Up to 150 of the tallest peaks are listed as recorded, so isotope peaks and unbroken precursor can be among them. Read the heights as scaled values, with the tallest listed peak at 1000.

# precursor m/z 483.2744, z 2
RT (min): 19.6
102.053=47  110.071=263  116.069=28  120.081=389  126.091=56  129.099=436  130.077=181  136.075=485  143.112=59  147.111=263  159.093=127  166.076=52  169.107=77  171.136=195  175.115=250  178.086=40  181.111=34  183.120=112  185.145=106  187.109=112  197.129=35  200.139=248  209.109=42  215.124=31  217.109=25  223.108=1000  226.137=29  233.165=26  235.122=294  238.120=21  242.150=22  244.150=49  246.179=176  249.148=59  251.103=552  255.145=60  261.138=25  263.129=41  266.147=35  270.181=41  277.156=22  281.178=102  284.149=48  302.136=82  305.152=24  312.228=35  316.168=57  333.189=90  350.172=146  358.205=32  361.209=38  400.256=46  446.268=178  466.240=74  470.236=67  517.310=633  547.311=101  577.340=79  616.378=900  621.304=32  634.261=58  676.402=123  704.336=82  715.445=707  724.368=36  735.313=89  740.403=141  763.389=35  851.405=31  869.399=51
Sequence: SYVVALSAR
Reliability: 0.99
Formula: C43H72N12O13
Theoretical neutral mass: 964.5342 Da
Precursor mass error: +0.1 ppm
Cleavages seen: 5 of 8
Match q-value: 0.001
Neutral mass: 964.534 Da
Order taken from the database: S1-Y2, S7-R9
Fragment ions: 136.075 Y immonium, 215.124 y4-NH3^2, 223.108 a2, 251.103 b2, 270.181 VVA internal, 333.189 y3, 350.172 b3, 446.268 y4, 517.310 y5, 616.378 y6, 715.445 y7

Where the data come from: The digestion used trypsin.